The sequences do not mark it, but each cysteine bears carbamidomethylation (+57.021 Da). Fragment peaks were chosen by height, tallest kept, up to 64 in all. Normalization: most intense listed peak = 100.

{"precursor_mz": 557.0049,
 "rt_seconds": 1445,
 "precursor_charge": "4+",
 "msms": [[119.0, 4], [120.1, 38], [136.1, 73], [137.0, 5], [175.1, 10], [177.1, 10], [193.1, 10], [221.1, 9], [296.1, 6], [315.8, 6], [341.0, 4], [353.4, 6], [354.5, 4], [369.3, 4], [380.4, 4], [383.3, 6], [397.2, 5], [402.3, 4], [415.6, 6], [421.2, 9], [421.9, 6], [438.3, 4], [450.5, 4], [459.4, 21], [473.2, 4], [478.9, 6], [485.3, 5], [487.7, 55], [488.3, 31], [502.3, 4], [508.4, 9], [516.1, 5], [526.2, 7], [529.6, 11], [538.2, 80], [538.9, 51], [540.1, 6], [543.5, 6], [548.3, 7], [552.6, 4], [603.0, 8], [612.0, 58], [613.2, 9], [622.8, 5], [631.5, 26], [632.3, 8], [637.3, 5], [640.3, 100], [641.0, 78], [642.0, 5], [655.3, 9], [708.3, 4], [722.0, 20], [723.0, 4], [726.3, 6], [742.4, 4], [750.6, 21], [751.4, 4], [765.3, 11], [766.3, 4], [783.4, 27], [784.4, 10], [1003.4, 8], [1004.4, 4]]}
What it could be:
1) TGHTEEAGYGFTGSAEQNGRR (prob. 99%)
Mods: none
Theoretical neutral mass: 2223.9893 Da
Error: +0.5 ppm
Matched intensity: 65%
Cleavages seen: 13 of 20
Observed mass: 2223.990 Da
Interpreted peaks: 640.3 is y12²⁺, 538.2 is y10²⁺, 136.1 is Imm-Y, 612.0 is y11²⁺, 487.7 is y9²⁺, 120.1 is Imm-F, 783.4 is b8, 631.5 is y12-H2O²⁺, 750.6 is y14²⁺, 459.4 is y8²⁺, 722.0 is y13²⁺, 765.3 is b8-H2O, 175.1 is y1, 784.4 is b8 isotope, 508.4 is b5-H2O, 655.3 is b6, 603.0 is y11-H2O²⁺, 1003.4 is b10, 526.2 is b5, 315.8 is y5²⁺, 296.1 is b3, 726.3 is b7, 637.3 is b6-H2O, 485.3 is y4-NH3, 397.2 is b4, 708.3 is b7-H2O, 766.3 is b8-H2O isotope, 1004.4 is b10 isotope

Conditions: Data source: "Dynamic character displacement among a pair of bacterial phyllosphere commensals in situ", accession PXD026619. Species listed for the study: Rhizobium sp. Leaf68 and Sphingomonas sp. Leaf257. Enzyme used for proteolysis: trypsin. Instrument = Orbitrap Fusion; fragmentation = HCD. MS2 resolution: low (0.5 m/z tolerance).